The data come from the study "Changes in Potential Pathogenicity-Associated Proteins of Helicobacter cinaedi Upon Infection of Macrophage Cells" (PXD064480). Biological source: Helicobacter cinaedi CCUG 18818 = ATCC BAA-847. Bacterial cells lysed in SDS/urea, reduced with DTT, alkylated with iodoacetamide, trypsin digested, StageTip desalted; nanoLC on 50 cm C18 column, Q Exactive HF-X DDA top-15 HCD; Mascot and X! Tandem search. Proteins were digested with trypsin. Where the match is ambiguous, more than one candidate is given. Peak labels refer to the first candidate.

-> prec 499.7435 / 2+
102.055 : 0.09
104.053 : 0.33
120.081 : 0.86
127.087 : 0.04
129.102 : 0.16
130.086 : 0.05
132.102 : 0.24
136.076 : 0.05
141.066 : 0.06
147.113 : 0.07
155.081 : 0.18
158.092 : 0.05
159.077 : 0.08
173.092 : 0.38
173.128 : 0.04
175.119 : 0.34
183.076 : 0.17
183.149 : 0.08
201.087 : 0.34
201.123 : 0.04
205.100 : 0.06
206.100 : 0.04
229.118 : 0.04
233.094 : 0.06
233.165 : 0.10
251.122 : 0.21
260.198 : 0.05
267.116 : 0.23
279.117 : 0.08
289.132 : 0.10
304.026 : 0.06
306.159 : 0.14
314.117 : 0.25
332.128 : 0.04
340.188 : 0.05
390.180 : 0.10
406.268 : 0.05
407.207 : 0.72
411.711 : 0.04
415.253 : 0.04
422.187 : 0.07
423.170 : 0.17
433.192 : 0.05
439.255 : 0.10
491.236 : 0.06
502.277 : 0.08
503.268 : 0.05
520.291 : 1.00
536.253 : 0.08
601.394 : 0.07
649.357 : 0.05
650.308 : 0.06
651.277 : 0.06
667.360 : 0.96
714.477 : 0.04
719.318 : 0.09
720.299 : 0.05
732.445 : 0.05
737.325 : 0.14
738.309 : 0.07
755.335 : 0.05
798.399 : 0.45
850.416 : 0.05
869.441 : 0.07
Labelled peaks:
520.291 → y4
667.360 → y5
120.081 → Imm-F
407.207 → y3
798.399 → y6
173.092 → a2
175.119 → y1
201.087 → b2
104.053 → Imm-M
314.117 → b3-H2O
251.122 → int. MF-CO
183.076 → b2-H2O
306.159 → y2
289.132 → y2-NH3
390.180 → y3-NH3
102.055 → a1
279.117 → int. MF
502.277 → y4-H2O
869.441 → y7
205.100 → int. TM-CO
233.094 → int. TM
158.092 → y1-NH3
503.268 → y4-NH3
332.128 → b3
Putative IDs:
- EAMFLTMR [almost certain]
PTMs: none | Formula: C43H71N11O12S2 | Theoretical neutral mass: 997.4725 Da | Precursor mass error: -0.1 ppm | Backbone bonds with an ion: 7 of 7 | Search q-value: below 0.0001 | From protein: Polysaccharide deacetylase (HCBAA847_0640, A0AAI8MMY9) | Species: Helicobacter cinaedi | Neutral mass: 997.472 Da | Residues whose order the peaks leave open: none